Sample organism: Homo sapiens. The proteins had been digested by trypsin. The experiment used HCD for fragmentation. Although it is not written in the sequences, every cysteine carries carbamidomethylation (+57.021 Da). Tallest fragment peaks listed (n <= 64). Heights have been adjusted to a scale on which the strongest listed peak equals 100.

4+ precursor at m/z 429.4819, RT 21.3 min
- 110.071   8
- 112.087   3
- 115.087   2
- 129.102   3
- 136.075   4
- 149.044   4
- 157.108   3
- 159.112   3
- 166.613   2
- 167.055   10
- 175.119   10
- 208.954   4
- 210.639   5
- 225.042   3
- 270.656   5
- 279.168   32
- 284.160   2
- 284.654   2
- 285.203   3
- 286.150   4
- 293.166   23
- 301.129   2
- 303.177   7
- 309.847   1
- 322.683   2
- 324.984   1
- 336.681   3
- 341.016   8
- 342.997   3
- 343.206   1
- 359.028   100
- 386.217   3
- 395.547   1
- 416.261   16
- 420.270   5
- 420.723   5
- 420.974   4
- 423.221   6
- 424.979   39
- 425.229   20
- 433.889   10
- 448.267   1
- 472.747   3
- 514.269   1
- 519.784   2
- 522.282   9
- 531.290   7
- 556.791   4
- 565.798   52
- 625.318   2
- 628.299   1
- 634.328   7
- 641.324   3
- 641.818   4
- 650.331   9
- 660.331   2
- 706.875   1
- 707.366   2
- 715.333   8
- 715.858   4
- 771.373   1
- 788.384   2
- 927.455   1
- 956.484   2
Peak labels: imm(H) (110.071), imm(R-NH3) (112.087), imm(Y) (136.075), y1-H2O (157.108), y1 (175.119), b4-H2O 2+ (284.160), b4-NH3 2+ (284.654), b2 (285.203), y2-NH3 (286.150), b4 2+ (293.166), internal-YH (301.129), y2 (303.177), b7 3+ (309.847), b5 2+ (336.681), internal-SVR (343.206), b6 2+ (386.217), b9 3+ (395.547), y3 (416.261), a3 (420.270), y10 3+ (423.221), p-H2O 4+ (424.979), p-NH3 4+ (425.229), b10 3+ (433.889), b3 (448.267), y7 2+ (472.747), b12 3+ (514.269), b8-NH3 2+ (519.784), y8 2+ (522.282), y4 (531.290), y9-H2O 2+ (556.791), y9 2+ (565.798), y10-H2O 2+ (625.318), y10 2+ (634.328), b10-H2O 2+ (641.324), b10-NH3 2+ (641.818), b10 2+ (650.331), y5 (660.331), b11 2+ (706.875), y11 2+ (715.858), y6 (788.384), y7-NH3 (927.455)
Best candidate: RKYHSVRQEDLQR, high, 99%
Modifications: none
Elemental formula: C72H119N27O22
Monoisotopic mass: 1713.9023 Da
Mass error: -2.2 ppm
Source protein: Protrudin (ZFYVE27, Q5T4F4)
Location: 125-137
Organism: Homo sapiens